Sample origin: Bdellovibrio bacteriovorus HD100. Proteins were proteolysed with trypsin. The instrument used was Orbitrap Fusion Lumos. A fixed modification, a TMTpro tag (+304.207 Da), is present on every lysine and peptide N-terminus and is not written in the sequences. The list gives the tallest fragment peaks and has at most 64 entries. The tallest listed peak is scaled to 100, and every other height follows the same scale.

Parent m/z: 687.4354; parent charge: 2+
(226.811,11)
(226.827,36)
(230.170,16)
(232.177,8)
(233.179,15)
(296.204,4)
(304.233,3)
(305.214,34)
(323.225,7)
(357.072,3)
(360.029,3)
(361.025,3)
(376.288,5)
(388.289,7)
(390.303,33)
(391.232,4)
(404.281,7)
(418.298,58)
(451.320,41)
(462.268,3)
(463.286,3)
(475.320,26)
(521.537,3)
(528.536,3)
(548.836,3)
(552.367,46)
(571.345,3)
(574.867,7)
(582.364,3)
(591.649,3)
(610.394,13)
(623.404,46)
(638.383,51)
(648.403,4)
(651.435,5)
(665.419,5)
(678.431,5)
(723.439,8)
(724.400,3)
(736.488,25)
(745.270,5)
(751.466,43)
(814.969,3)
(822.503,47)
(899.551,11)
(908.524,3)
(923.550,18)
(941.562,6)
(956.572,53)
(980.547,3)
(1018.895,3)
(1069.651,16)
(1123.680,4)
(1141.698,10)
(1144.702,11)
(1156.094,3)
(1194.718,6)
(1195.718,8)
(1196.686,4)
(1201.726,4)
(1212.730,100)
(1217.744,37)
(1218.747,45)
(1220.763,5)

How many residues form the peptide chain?
The peptide is 7 residues long.

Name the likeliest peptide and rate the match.
IGYLATK
Reliability: near certain

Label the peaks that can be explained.
y1+: 451.32
y2+: 552.37
y3+: 623.40
y4+: 736.49
y5+: 899.55
y6+: 956.57
b1+: 418.30
b2+: 475.32
b3+: 638.38
b4+: 751.47
b5+: 822.50
b6+: 923.55
a1+: 390.30
prec-H2O++: 678.43
whole tag: 305.21